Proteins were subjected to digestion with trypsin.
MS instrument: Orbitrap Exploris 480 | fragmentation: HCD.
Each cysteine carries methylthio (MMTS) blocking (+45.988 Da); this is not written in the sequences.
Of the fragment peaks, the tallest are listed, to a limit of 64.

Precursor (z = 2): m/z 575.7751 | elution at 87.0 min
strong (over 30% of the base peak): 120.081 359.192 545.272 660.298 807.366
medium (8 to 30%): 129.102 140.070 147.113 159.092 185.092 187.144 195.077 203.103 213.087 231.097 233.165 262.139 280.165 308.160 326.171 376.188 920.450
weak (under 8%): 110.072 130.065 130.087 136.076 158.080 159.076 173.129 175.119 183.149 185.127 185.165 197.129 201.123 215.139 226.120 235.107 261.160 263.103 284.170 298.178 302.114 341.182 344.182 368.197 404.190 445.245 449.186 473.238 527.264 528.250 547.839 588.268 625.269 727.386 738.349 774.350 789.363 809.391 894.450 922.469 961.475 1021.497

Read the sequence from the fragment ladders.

Charge 2+ and m/z 575.7751 put the neutral mass of the precursor at 1149.536 Da.

y ladder (C-terminus first), start = water + proton (19.018):
y1 147.113: +128.095 = K
y2 262.139: +115.026 = D
y3 359.192: +97.053 = P
y4 545.272: +186.080 = W
y5 660.298: +115.026 = D
y6 807.366: +147.068 = F
y7 920.450: +113.084 = L/I
y8 1021.497: +101.047 = T
The gap from the last y ion to the whole peptide (MH+) is 129.05, which corresponds to E

Stepping through the b ions from the N-terminus, beginning from a proton (1.007):
b2 231.097: +230.090 = perhaps E + T, or M + V (order unknown)
b3 344.182: +113.085 = L/I

Match: ETLFDWPDK, calculated mass 1149.534 Da. The ladders do not distinguish L from I.

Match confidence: 99%
Identified fragments: 359.192 [y3] | 807.366 [y6] | 120.081 [immonium F] | 545.272 [y4] | 660.298 [y5] | 213.087 [b2-H2O] | 920.450 [y7] | 203.103 [a2] | 147.113 [y1] | 231.097 [b2] | 159.092 [immonium W] | 326.171 [b3-H2O] | 376.188 [int. LFD] | 262.139 [y2] | 233.165 [int. LF-CO] | 129.102 [y1-H2O] | 187.144 [int. TL-CO] | 341.182 [y3-H2O] | 215.139 [int. TL] | 528.250 [y4-NH3] | 527.264 [y4-H2O] | 263.103 [int. FD] | 130.087 [y1-NH3] | 302.114 [int. DW] | 473.238 [b4-H2O] | 404.190 [y6²⁺] | 1021.497 [y8] | 235.107 [int. FD-CO] | 261.160 [int. LF] | 789.363 [y6-H2O] | 344.182 [b3] | 774.350 [b6-H2O] | 588.268 [b5-H2O] | 197.129 [int. TL-H2O]